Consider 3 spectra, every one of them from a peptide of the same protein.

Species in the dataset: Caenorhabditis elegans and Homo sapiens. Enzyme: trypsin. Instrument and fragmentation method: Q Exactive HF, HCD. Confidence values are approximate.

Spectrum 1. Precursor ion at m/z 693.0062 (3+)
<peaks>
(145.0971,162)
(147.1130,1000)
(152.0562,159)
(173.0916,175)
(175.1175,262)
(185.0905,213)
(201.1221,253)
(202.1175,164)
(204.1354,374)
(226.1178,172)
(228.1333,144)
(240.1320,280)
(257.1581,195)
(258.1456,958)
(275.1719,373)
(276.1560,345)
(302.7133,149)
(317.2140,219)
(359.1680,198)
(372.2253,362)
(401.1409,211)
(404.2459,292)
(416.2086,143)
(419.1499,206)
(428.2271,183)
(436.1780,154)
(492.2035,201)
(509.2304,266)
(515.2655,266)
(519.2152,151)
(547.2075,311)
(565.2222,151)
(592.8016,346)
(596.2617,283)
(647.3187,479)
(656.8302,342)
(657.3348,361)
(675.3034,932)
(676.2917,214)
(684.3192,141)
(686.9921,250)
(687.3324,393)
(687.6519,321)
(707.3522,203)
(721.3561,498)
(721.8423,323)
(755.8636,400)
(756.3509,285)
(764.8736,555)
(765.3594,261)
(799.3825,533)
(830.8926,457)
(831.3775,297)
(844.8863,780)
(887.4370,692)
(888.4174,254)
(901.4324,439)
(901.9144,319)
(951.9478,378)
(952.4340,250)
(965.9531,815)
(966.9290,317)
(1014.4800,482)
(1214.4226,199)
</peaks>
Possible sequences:
- RAAETQLREEQESC(cam)LEK (prob. 99%)
Fragment assignments: 147.1130: y1; 258.1456: y2-H2O; 276.1560: y2; 428.2271: b4; 592.8016: b10(2+); 656.8302: b11(2+); 657.3348: b6; 687.3324: precursor-NH3(3+); 721.3561: b12(2+); 755.8636: b13-H2O(2+); 764.8736: b13(2+); 844.8863: b14(2+); 901.4324: b15(2+); 951.9478: y16-H2O(2+); 952.4340: y16-NH3(2+); 965.9531: b16(2+)

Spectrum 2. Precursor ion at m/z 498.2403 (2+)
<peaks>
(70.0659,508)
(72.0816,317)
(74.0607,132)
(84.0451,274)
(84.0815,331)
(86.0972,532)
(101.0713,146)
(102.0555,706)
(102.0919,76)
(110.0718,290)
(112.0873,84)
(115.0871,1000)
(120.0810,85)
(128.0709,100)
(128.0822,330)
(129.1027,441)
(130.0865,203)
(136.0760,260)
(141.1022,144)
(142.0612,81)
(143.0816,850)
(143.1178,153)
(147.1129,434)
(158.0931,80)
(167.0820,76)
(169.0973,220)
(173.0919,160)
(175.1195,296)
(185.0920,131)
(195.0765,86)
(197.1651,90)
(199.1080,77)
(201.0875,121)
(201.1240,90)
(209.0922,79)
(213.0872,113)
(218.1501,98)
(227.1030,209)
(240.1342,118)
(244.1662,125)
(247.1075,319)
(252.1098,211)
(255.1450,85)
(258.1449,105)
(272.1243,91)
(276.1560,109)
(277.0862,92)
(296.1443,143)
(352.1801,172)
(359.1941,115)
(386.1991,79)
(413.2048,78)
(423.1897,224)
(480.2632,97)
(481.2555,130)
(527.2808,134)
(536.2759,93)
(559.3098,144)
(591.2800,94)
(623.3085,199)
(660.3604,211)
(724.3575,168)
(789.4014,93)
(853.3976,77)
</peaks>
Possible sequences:
- AAETSLM(ox)EK (prob. 99%)
Fragment assignments: 74.0607: Imm-T; 84.0451: Imm-E-H2O; 84.0815: Imm-K-NH3; 86.0972: Imm-L/I; 102.0555: Imm-E; 115.0871: a2; 129.1027: y1-H2O; 130.0865: y1-NH3; 143.0816: b2; 147.1129: y1; 258.1449: y2-H2O; 272.1243: b3; 276.1560: y2; 359.1941: y3-CH4SO; 423.1897: y3; 536.2759: y4; 559.3098: y5-CH4SO; 623.3085: y5; 660.3604: y6-CH4SO; 724.3575: y6; 789.4014: y7-CH4SO; 853.3976: y7

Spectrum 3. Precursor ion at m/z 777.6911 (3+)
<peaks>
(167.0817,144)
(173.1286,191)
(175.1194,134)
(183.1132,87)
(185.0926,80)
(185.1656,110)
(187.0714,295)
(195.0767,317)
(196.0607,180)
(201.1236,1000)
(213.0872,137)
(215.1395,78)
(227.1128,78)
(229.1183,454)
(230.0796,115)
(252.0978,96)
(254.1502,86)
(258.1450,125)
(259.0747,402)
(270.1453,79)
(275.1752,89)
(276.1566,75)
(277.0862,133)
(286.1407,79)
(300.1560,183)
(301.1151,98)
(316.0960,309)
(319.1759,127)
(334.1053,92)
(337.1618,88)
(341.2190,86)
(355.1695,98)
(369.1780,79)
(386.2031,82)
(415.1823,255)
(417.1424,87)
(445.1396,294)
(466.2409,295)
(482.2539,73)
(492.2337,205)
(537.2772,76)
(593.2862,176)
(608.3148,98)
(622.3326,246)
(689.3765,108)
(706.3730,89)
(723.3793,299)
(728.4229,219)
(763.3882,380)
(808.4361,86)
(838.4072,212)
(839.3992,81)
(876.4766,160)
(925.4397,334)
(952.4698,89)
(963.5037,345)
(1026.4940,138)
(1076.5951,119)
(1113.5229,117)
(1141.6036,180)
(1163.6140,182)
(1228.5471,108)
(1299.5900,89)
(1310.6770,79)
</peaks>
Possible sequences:
- DIADVC(cam)SLSAADSTSDTGVFGSR (prob. 99%)
Fragment assignments: 175.1194: y1; 201.1236: a2; 229.1183: b2; 258.1450: TGV internal; 286.1407: ADV internal; 300.1560: b3; 319.1759: y3; 415.1823: b4; 466.2409: y4; 622.3326: y6; 723.3793: y7; 838.4072: y8; 925.4397: y9; 1026.4940: y10; 1113.5229: y11; 1228.5471: y12; 1299.5900: y13

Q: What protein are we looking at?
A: Non-muscle myosin heavy chain II (nmy-2, Q22869, Caenorhabditis elegans).